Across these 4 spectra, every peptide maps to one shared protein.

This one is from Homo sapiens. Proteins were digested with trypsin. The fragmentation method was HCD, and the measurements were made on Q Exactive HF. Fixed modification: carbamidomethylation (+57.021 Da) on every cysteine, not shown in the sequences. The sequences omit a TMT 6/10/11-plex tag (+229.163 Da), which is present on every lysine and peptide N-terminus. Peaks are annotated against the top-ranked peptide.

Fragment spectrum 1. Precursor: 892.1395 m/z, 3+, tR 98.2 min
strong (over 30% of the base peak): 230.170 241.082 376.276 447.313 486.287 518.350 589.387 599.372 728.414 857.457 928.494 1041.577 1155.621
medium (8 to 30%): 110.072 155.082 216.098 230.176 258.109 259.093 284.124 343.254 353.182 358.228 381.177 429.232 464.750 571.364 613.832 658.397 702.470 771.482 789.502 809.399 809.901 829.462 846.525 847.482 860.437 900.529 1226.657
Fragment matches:
* 376.276 = y1
* 447.313 = y2
* 518.350 = y3
* 589.387 = y4
* 702.470 = y5
* 789.502 = y6
* 846.525 = y7
* 358.228 = b1
* 486.287 = b2
* 599.372 = b3
* 728.414 = b4
* 857.457 = b5
* 928.494 = b6
* 1041.577 = b7
* 1155.621 = b8
* 1226.657 = b9
* 829.462 = a5
* 216.098 = int SQ
* 241.082 = int EE-H2O
* 258.109 = int QE
* 259.093 = int EE
* 230.170 = cleaved tag
Best candidate: QQLEEALNASQEEEGSLAAAK (near certain)

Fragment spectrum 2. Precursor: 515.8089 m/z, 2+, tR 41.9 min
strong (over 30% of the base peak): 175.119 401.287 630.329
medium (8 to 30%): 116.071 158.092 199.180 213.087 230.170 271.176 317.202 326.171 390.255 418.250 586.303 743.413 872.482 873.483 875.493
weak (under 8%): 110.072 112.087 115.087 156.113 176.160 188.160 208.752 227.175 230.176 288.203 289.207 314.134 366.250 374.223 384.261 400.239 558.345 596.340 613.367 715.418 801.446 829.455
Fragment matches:
* 175.119 = y1
* 288.203 = y2
* 401.287 = y3
* 613.367 = y5
* 317.202 = b1
* 418.250 = b2
* 630.329 = b4
* 743.413 = b5
* 158.092 = y1-NH3
* 271.176 = y2-NH3
* 384.261 = y3-NH3
* 596.340 = y5-NH3
* 400.239 = b2-H2O
* 289.207 = a1
* 390.255 = a2
* 715.418 = a5
* 199.180 = int LL-CO
* 213.087 = int PD
* 227.175 = int LL
* 314.134 = int TPD
* 326.171 = int PDL
* 112.087 = imm(R-NH3)
* 230.170 = cleaved tag
Best candidate: STPDLLR (near certain)

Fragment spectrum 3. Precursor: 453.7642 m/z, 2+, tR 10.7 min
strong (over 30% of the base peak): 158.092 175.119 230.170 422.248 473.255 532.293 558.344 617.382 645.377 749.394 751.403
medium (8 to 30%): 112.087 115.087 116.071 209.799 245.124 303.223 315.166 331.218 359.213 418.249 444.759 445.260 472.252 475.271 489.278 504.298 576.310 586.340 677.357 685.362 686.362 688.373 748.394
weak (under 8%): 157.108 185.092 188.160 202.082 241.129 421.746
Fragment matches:
* 175.119 = y1
* 489.278 = y5
* 576.310 = y6
* 331.218 = b1
* 418.249 = b2
* 475.271 = b3
* 532.293 = b4
* 645.377 = b5
* 157.108 = y1-H2O
* 158.092 = y1-NH3
* 245.124 = y2-NH3
* 472.252 = y5-NH3
* 303.223 = a1
* 504.298 = a4
* 617.382 = a5
* 444.759 = p-H2O²⁺
* 202.082 = int SGG
* 315.166 = int SGGL
* 112.087 = imm(R-NH3)
* 230.170 = cleaved tag
Best candidate: TSGGLSR (near certain)

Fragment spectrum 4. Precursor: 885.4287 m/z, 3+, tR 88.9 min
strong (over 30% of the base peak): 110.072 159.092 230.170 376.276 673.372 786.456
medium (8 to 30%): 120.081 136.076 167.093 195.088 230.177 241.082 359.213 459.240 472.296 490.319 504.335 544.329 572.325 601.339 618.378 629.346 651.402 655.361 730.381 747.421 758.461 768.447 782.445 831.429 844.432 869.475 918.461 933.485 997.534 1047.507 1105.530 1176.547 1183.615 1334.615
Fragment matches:
* 376.276 = y1
* 504.335 = y2
* 651.402 = y3
* 782.445 = y4
* 869.475 = y5
* 997.534 = y6
* 1183.615 = y7
* 359.213 = b1
* 472.296 = b2
* 601.339 = b3
* 730.381 = b4
* 831.429 = b5
* 918.461 = b6
* 1047.507 = b7
* 1176.547 = b8
* 1334.615 = b10
* 167.093 = int GH-CO
* 195.088 = int GH
* 110.072 = imm(H)
* 120.081 = imm(F)
* 159.092 = imm(W)
* 230.170 = cleaved tag
Best candidate: ELEETSEETGHWQSMFQK (near certain)

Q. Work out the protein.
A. Cingulin (CGN, Q9P2M7).

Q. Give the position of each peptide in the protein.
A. STPDLLR (294-300), ELEETSEETGHWQSMFQK (560-577), QQLEEALNASQEEEGSLAAAK (775-795), TSGGLSR (904-910).

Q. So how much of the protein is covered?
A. 4% (53 of 1203 residues).